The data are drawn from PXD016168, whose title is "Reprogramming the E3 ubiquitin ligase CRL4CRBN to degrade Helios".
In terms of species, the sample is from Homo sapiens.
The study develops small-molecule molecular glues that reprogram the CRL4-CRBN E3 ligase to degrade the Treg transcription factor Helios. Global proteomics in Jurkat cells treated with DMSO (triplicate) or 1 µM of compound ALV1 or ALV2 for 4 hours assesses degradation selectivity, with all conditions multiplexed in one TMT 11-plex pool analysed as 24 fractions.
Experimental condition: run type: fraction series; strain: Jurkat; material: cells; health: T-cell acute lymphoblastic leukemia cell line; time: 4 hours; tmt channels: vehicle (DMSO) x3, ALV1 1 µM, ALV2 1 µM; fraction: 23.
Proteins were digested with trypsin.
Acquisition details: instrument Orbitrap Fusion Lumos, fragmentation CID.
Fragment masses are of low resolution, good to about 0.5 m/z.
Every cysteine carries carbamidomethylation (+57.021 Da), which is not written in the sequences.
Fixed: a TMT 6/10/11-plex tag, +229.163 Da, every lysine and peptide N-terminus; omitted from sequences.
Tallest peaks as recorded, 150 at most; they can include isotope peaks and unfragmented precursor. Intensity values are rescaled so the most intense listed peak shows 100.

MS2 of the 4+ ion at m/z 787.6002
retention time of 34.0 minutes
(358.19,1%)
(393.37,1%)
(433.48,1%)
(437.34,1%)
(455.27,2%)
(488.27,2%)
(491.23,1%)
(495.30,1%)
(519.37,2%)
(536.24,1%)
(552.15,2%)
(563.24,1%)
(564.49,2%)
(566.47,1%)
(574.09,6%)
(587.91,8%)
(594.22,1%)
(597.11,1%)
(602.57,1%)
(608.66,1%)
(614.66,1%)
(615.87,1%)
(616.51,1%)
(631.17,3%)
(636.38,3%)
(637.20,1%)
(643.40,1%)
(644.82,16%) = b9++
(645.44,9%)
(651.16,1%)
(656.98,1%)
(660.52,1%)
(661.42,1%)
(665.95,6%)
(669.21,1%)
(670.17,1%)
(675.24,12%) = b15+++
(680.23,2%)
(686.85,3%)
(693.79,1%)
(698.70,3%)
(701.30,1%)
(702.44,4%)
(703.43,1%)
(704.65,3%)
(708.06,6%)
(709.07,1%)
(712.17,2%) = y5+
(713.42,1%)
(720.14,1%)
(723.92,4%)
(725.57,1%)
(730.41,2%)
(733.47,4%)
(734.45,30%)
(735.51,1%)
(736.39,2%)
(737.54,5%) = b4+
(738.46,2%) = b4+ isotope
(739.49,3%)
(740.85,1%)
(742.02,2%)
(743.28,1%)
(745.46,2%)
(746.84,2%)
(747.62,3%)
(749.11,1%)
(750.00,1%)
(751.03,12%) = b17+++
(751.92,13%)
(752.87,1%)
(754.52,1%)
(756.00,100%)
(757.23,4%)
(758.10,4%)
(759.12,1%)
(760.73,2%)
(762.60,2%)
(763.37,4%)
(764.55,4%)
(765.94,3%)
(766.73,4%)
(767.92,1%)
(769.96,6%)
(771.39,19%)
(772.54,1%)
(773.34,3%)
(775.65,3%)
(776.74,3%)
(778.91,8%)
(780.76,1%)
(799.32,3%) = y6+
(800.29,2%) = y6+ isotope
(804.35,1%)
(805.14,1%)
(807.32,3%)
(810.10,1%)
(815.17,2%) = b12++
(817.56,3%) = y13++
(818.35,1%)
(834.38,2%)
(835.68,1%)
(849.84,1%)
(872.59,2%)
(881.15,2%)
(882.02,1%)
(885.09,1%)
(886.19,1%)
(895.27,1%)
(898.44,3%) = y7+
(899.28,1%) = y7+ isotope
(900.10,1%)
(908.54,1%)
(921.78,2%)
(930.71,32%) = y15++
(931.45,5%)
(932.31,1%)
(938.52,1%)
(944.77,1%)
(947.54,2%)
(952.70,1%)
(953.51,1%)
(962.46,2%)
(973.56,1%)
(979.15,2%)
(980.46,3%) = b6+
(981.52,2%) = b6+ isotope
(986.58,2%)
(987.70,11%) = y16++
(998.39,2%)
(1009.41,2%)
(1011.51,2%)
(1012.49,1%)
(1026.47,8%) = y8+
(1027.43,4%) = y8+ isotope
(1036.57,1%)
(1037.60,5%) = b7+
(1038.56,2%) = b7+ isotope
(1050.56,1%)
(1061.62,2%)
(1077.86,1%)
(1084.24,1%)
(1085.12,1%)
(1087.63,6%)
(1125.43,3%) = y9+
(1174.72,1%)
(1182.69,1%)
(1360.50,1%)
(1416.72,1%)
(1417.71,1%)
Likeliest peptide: QHLEGWGHNPENCPHVQVSGCCCR (0.99)
Theoretical neutral mass: 3146.3643 Da
Error: +2.4 ppm
Matched intensity: 24%
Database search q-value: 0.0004
Measured neutral mass: 3146.372 Da
Order taken from the database: Q1-E4, G5-W6, P10-E11, C13-H15, G20-R24